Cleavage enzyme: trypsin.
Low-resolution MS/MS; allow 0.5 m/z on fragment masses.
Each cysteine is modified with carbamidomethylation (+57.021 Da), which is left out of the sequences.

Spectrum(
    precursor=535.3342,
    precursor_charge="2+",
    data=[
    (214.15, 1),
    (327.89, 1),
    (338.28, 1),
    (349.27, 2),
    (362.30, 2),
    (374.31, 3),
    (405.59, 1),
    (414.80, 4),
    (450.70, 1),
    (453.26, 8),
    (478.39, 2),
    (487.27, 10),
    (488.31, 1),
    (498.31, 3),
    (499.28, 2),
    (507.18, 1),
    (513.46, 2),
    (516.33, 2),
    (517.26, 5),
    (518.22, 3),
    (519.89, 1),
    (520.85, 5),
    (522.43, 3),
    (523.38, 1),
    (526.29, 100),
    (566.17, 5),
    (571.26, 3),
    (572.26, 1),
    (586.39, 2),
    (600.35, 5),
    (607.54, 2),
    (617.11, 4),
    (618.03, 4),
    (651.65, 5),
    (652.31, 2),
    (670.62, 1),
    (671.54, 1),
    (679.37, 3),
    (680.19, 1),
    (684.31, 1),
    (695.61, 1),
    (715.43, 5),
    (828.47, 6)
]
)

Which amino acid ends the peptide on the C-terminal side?
Lysine, i.e. K.

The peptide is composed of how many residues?
The peptide has 9 residues.

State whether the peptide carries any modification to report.
No reportable modification.

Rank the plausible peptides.
QILDILNLK
Conf.: confident

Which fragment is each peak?
526.29 [p-18^2], 487.27 [y4], 453.26 [b4-17], 828.47 [y7], 715.43 [y6], 600.35 [y5], 414.80 [y7^2], 374.31 [y3], 679.37 [b6-17], 488.31 [y4 13C], 680.19 [b6-17 13C]

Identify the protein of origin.
Poly [ADP-ribose] polymerase (A0A8W8JII7), residues 405 to 413 (other genes whose proteins hold it: 1).

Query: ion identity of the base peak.
The peak at m/z 526.29 is the ion p-18^2, which here means the whole peptide after loss of water.